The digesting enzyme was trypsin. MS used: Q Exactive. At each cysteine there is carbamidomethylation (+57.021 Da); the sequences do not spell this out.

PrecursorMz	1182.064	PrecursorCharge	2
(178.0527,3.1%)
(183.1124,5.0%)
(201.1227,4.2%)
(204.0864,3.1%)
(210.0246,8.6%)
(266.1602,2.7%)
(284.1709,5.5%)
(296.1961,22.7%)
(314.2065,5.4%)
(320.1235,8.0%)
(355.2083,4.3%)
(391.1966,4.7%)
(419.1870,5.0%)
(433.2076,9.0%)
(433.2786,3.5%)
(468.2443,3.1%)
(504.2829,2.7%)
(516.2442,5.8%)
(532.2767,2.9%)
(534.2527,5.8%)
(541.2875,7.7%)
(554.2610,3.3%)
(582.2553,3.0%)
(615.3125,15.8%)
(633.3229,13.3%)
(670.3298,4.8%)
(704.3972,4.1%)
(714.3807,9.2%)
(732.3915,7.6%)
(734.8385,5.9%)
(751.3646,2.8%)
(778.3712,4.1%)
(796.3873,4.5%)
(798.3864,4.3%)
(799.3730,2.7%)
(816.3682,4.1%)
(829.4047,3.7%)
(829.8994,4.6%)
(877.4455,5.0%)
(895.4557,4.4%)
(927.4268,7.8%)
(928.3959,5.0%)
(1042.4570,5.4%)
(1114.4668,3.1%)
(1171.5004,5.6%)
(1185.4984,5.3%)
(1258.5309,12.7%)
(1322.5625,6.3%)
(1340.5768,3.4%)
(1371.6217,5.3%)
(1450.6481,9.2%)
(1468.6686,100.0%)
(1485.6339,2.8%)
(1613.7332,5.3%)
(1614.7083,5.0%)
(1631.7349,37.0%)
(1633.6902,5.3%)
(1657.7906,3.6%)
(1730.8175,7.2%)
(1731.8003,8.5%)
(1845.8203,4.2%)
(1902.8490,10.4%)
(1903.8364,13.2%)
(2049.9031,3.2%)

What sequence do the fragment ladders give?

A neutral mass of 2362.113 Da follows from the precursor at m/z 1182.064 with charge 2+.

y ions in order from the C-terminus, measured from water plus a proton (19.018):
y2 284.1709: +265.1531 = a gap that could be H + K
y3 355.2083: +71.0374 = A
y4 541.2875: +186.0792 = W
y5 670.3298: +129.0423 = E
y6 798.3864: +128.0566 = Q
y7 927.4268: +129.0404 = E
y8 1042.4570: +115.0302 = D
y9 1171.5004: +129.0434 = E
y10 1258.5309: +87.0305 = S
y11 1371.6217: +113.0908 = L/I
y12 1468.6686: +97.0469 = P
y13 1631.7349: +163.0663 = Y
y15 1845.8203: +214.0854 = a gap that could be D + V
y16 1902.8490: +57.0287 = G
y17 2049.9031: +147.0541 = F
Whole peptide (MH+) minus the last y ion: 313.22 = an unread stretch

b series read N-terminus first; origin at a proton (1.007):
b2 201.1227: +200.1154 = a gap that could be L/I + S, or T + V
b3 314.2065: +113.0838 = L/I
b? 633.3229: +319.1164 = an unread stretch
b? 732.3915: +99.0686 = V
b? 895.4557: +163.0642 = Y

Given the precursor mass, the b ion at 633.3229 and the y ion at 1845.8203 break bonds that are 115.02 apart: D

Reading, N- to C-terminus: <gap 200.1154>LFGDVYPLSEDEQEWA<gap 265.1531> (unresolved stretches are given as masses). Read L as L or I.

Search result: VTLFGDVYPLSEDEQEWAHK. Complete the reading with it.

200.1154: VT, 200.116 by calculation
265.1531: HK, 265.154 by calculation
Calculated mass 2362.112 Da; observed 2362.113 Da.

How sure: 99%
What each peak is: b2-H2O at 183.1124, b2 at 201.1227, y2-H2O at 266.1602, y2 at 284.1709, b3-H2O at 296.1961, b3 at 314.2065, internal-FGD at 320.1235, y3 at 355.2083, internal-LFGD at 433.2076, y4 at 541.2875, b6-H2O at 615.3125, b6 at 633.3229, y5 at 670.3298, a7 at 704.3972, b7-H2O at 714.3807, b7 at 732.3915, y12(2+) at 734.8385, y6 at 798.3864, y13(2+) at 816.3682, b8-H2O at 877.4455, b8 at 895.4557, y7 at 927.4268, y8 at 1042.4570, y9 at 1171.5004, y10 at 1258.5309, y11 at 1371.6217, y12-H2O at 1450.6481, y12 at 1468.6686, y13-H2O at 1613.7332, y13-NH3 at 1614.7083, y13 at 1631.7349, y15 at 1845.8203, y16 at 1902.8490, y16 isotope at 1903.8364, y17 at 2049.9031